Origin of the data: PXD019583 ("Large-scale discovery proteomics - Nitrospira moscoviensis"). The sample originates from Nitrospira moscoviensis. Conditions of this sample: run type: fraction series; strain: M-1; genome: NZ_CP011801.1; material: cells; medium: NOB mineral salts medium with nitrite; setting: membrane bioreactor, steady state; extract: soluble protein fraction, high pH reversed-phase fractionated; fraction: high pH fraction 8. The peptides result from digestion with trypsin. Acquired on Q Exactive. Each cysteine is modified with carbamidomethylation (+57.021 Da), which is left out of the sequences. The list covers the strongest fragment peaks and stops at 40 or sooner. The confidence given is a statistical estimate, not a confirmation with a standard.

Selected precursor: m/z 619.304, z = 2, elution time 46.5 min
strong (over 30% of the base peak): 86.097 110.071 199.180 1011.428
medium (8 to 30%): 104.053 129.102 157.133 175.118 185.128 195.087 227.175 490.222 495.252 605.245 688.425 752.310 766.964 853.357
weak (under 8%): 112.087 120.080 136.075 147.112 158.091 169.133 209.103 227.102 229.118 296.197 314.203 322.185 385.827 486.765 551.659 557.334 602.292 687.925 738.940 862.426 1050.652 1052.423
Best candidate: LLSATFDEEGR
Confidence: 0.99
PTMs: none
Explained intensity: 54%
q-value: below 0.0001
Organism: Nitrospira moscoviensis
Stretches of unproven order: E8-G10
Interpreted peaks:
86.097 imm L/I
112.087 imm R-NH3
120.080 imm F
158.091 y1-NH3+
175.118 y1+
199.180 a2+
227.175 b2+
296.197 b3-H2O+
314.203 b3+
490.222 y4+
605.245 y5+
752.310 y6+
853.357 y7+
1011.428 y9+